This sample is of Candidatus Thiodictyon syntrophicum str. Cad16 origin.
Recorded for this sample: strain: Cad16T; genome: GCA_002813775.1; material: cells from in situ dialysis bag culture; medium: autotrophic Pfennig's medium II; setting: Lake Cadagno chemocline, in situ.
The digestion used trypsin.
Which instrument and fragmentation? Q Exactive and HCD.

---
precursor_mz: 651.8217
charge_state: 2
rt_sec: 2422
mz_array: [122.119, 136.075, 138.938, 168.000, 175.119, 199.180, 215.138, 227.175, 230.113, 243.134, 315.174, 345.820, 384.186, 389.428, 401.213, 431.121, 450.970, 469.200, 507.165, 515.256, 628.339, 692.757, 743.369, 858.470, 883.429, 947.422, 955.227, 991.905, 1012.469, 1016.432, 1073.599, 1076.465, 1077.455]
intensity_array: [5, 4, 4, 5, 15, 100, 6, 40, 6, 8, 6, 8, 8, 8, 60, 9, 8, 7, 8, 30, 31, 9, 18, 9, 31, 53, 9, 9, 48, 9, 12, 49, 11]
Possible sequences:
1. LIEGM[Oxidation]DLNPER [almost certain, 99%]
Formula: C54H91N15O20S
Calculated mass: 1301.6286 Da
Mass error: +0.2 ppm
Bond coverage: 7 of 10
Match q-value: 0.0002
Protein: Uncharacterized protein (THSYN_11775, A0A2K8U7P7)
Protein's organism: Candidatus Thiodictyon
Order taken from the database: G4-M5, P9-E10
Ions assigned:
| m/z | ion |
|---|---|
| 175.119 | y_1+ +R |
| 401.213 | y_3+ +PE |
| 515.256 | y_4+ +N |
| 628.339 | y_5+ +L |
| 743.369 | y_6+ +D |
| 947.422 | y_8+ +GM[Oxidation] |
| 1076.465 | y_9+ +E |
| 227.175 | b_2+ +LI |
| 384.186 | y_3-NH3+ |
| 883.429 | y_8-CH4SO+ |
| 1012.469 | y_9-CH4SO+ |
| 199.180 | a_2+ |
| 215.138 | internal-IE-CO |
| 243.134 | internal-IE |